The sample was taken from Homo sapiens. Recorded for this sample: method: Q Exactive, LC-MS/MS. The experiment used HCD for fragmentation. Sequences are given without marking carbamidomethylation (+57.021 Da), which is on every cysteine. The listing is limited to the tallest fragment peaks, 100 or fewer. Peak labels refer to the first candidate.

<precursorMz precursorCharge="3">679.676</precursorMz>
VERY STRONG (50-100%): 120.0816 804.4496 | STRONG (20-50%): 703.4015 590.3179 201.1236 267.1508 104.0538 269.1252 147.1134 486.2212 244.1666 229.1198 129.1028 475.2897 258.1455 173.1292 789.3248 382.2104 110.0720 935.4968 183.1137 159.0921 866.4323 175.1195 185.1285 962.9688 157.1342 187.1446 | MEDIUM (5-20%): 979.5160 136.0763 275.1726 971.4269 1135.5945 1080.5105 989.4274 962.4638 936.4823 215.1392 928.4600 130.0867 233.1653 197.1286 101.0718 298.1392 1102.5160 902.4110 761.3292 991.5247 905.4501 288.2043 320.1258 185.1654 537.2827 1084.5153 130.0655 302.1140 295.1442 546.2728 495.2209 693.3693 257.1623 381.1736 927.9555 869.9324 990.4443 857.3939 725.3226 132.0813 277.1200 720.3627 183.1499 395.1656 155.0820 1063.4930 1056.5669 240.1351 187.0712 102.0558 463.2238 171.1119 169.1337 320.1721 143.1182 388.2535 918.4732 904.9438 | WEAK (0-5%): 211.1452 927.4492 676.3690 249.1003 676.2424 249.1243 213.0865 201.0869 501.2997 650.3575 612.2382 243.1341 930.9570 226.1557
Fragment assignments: 147.1134: y1 +K | 275.1726: y2 +Q | 388.2535: y3 +L | 475.2897: y4 +S | 590.3179: y5 +D | 703.4015: y6 +L | 804.4496: y7 +T | 935.4968: y8 +M | 1135.5945: y10 +SL | 693.3693: y12++ +HI | 904.9438: y15++ +M(+15.99)FE | 962.4638: y16++ +D | 229.1198: b2 +LD | 789.3248: b6 | 395.1656: b6++ | 902.4110: b7 +I | 989.4274: b8 +S | 495.2209: b8++ | 1102.5160: b9 +L | 129.1028: y1-H2O | 130.0867: y1-NH3 | 257.1623: y2-H2O | 258.1455: y2-NH3 | 918.4732: y8-NH3 | 725.3226: b6-CH4SO | 971.4269: b8-H2O | 486.2212: b8-H2O++ | 1084.5153: b9-H2O | 201.1236: a2 | 761.3292: a6 | 187.1446: internal TL-CO | 197.1286: internal TL-H2O | 215.1392: internal TL | 249.1243: internal FE-CO | 277.1200: internal FE | 101.0718: imm(Q) | 102.0558: imm(E) | 104.0538: imm(M) | 110.0720: imm(H) | 120.0816: imm(F) | 905.4501: y15++ iso1 | 962.9688: y16++ iso1
Putative IDs:
- LDM(+15.99)FEHISLMTLDSLQK (prob. 99%)
Modified residues: oxidation on M3 | Elemental formula: C89H145N21O29S2 | Calculated mass: 2035.9959 Da